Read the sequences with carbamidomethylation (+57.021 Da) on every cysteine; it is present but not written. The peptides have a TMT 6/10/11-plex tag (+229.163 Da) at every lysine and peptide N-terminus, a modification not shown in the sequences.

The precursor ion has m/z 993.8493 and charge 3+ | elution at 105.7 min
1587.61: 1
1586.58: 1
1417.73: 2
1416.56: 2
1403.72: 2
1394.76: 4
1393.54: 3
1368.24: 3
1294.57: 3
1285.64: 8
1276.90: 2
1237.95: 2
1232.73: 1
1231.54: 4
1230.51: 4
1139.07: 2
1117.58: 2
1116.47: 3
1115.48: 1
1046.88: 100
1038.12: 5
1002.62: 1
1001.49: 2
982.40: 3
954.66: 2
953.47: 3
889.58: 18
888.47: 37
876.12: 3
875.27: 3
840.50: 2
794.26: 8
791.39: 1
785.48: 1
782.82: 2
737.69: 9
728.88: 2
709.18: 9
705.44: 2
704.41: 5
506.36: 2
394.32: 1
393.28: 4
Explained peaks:
393.28: y3
394.32: y3 isotope
506.36: y4
704.41: y6
705.44: y6 isotope
709.18: b11^2+
737.69: b12^2+
794.26: b13^2+
840.50: b6
888.47: y8
889.58: y8 isotope
953.47: b7
954.66: b7 isotope
1001.49: y9
1002.62: y9 isotope
1046.88: b17^2+
1116.47: b8
1117.58: b8 isotope
1230.51: y11
1285.64: b22-H2O^2+ or b22-NH3^2+
1294.57: b22^2+
1393.54: y12
Putative IDs:
#1 GPVEEVLYDNAGLYDNLPSPTIFAR (prob. 0.99)
Mods: only the fixed ones; Calculated mass: 2978.5228 Da; Share of listed intensity explained: 83%; From protein: Actin filament associated protein 1 (Afap1, A0A1D5RLL0); Location: 54-78; Observed mass: 2978.526 Da; Order not shown by the fragments: G1-V6, D9-A11, D15-N16, P18-S19, P20-T21, F23-R25

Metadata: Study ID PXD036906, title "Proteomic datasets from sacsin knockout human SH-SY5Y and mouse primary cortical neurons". The specimen is from Mus musculus. Cleaved with trypsin. MS/MS fragmentation: CID. Fragments were measured at unit resolution, so match them within 0.5 m/z.